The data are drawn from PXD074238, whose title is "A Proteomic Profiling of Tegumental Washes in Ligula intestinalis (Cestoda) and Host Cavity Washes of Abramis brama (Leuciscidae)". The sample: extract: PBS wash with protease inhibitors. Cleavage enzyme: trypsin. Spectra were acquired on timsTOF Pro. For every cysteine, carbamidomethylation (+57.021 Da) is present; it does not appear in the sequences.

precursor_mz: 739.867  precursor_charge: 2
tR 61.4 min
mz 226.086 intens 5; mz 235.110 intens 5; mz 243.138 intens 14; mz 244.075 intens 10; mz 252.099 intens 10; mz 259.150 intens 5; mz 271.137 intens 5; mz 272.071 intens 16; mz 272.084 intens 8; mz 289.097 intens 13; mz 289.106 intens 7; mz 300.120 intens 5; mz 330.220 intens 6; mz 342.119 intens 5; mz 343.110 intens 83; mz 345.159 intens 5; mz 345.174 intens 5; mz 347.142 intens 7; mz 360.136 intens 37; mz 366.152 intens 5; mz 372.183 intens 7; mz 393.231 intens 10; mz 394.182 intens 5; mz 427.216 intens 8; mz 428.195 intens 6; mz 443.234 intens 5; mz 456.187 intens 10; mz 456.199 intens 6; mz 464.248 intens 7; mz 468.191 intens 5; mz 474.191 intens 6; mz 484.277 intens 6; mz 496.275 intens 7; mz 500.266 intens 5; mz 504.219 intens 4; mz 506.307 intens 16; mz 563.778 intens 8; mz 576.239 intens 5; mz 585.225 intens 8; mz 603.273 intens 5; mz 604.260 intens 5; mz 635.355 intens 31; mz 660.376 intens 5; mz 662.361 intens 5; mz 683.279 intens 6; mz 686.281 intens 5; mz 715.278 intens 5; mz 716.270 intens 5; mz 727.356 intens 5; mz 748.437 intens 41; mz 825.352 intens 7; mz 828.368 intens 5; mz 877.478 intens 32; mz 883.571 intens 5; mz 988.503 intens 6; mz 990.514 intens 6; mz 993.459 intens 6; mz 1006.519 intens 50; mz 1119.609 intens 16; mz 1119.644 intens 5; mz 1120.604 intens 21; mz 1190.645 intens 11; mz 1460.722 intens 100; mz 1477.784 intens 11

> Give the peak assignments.
ion	m/z
y3	393.231
y4	506.307
y5	635.355
y6	748.437
y7	877.478
y8	1006.519
y9	1119.609
y10	1190.645
b2	289.097
b3	360.136
y8-H2O	988.503
b2-NH3	272.071
b3-H2O	342.119
b3-NH3	343.110
b4-NH3	456.187
b5-NH3	585.225
int CAL	345.159
y9 iso1	1120.604

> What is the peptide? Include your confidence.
{"QCALEELEIFAR": "99%"}

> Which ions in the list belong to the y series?
y3, y4, y5, y6, y7, y8, y9 and y10.

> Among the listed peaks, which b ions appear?
b2 and b3.

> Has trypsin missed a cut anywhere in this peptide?
No missed cleavages.

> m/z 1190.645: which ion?
The ion y10 accounts for m/z 1190.645: the last 10 residues (ALEELEIFAR), charge 1+.